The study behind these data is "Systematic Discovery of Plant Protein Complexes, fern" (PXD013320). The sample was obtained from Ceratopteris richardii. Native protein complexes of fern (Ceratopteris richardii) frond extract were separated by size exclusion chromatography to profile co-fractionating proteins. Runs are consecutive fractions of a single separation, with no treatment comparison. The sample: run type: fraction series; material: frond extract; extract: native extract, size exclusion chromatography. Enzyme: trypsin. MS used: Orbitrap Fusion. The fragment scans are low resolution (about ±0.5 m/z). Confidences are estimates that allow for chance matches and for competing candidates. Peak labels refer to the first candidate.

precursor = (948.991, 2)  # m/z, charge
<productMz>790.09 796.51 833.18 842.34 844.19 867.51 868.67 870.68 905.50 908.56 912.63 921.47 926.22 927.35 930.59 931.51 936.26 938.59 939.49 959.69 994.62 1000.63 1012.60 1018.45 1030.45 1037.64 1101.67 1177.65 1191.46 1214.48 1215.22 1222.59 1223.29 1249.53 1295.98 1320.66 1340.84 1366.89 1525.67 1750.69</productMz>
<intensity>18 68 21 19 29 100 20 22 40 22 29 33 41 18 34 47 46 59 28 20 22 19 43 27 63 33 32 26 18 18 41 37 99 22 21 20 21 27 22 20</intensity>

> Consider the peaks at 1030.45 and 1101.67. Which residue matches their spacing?
Gap: 71.22 | Match: alanine (A) | Residue mass: 71.04

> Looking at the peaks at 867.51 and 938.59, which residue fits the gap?
The observed gap, 71.08, agrees with the residue mass of alanine (A), 71.04.

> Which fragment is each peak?
mz,ion
796.51,y6
867.51,y7 +A
938.59,y8 +A
1037.64,y9 +V
1366.89,y12 +AEE
905.50,y16²⁺
1030.45,b10
1101.67,b11 +A
842.34,b8-H2O
1012.60,b10-H2O
868.67,y7 iso1
939.49,y8 iso1

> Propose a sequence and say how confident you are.
- STGVWAEEVAAPYYILK (very strong, 99%)

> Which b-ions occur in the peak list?
b10 and b11.

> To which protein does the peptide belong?
DJ-1/PfpI domain-containing protein (KP509_30G059300, A0A8T2R520), residues 22 to 38.